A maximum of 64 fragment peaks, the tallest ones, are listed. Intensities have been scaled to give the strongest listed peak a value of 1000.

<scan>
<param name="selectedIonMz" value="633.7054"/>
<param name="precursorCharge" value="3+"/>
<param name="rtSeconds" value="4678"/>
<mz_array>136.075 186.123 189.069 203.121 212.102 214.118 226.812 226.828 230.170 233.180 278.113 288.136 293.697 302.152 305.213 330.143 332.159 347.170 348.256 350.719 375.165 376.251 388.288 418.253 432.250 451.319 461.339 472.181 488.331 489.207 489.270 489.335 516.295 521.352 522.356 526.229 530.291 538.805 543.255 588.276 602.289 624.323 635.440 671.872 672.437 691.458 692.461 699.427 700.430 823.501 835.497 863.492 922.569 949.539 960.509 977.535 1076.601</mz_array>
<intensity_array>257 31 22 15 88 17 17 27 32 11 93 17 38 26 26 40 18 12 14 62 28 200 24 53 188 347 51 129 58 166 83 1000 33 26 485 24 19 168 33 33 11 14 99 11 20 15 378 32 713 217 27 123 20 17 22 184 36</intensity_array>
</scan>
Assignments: immonium Y (136.075); NV-CO internal (186.123); MG internal (189.069); PN internal (212.102); NV internal (214.118); NY internal (278.113); VMG internal (288.136); MGL internal (302.152); tag ion (305.213); a1 (348.256); PNY internal (375.165); b1 (376.251); y1 (451.319); a2 (461.339); PNYN internal (489.207); b2 (489.335); y2 (522.356); PNYNV internal (588.276); y3 (635.440); a4 (672.437); y4 (692.461); b4 (700.430); y5 (823.501); a5 (835.497); b5 (863.492); y6 (922.569); a6 (949.539); b6-NH3 (960.509); b6 (977.535); b7 (1076.601)
Match: [TMTpro]-AIPNYNVMGLAK[TMTpro]
Assignment confidence: high
Chemical formula: C74[13C]14H145N17[15N]4O22S
Mass error: -0.1 ppm
Share of listed intensity explained: 80%
Cleavages seen: 10 of 11
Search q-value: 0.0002
Measured neutral mass: 1898.094 Da
Order taken from the database: P3-N4

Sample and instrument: The digesting enzyme was trypsin. The measurements were made on Orbitrap Fusion Lumos.